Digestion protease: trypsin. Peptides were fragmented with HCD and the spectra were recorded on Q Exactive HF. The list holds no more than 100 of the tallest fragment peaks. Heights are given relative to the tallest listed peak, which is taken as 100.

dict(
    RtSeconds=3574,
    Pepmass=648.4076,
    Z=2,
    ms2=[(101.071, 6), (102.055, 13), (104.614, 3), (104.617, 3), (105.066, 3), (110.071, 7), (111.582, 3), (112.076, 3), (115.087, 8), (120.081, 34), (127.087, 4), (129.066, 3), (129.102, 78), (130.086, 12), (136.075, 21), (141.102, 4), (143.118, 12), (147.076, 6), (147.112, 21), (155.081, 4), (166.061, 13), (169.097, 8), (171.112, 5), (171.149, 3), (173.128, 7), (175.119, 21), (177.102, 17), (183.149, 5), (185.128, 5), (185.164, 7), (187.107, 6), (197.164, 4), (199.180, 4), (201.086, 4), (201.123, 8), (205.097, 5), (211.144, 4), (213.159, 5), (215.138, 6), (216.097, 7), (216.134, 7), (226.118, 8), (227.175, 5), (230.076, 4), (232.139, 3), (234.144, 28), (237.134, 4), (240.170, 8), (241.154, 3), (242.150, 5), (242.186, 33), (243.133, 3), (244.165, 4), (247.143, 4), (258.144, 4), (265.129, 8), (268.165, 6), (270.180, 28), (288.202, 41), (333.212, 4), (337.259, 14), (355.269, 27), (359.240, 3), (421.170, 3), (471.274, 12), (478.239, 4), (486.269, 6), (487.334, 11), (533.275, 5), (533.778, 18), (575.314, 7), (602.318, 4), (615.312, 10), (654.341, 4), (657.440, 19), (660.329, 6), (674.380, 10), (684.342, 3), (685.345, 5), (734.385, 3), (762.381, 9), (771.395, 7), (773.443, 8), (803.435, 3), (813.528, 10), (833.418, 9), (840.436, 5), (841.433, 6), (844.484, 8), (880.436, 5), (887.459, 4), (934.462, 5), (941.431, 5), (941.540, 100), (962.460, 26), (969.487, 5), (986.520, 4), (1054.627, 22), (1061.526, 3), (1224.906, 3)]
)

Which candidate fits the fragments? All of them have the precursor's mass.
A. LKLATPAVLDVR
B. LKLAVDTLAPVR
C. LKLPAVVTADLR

Answer: C
Count of matched b and y ions: 6 for A, 6 for B and 11 for C.

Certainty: very high, 99%
Fragment assignments: 175.119 y1, 242.186 b2, 268.165 internal PAV, 270.180 internal AVV, 288.202 y2, 337.259 b3-H2O, 355.269 b3, 471.274 y9 2+, 575.314 y5, 674.380 y6, 773.443 y7, 844.484 y8, 941.540 y9, 1054.627 y10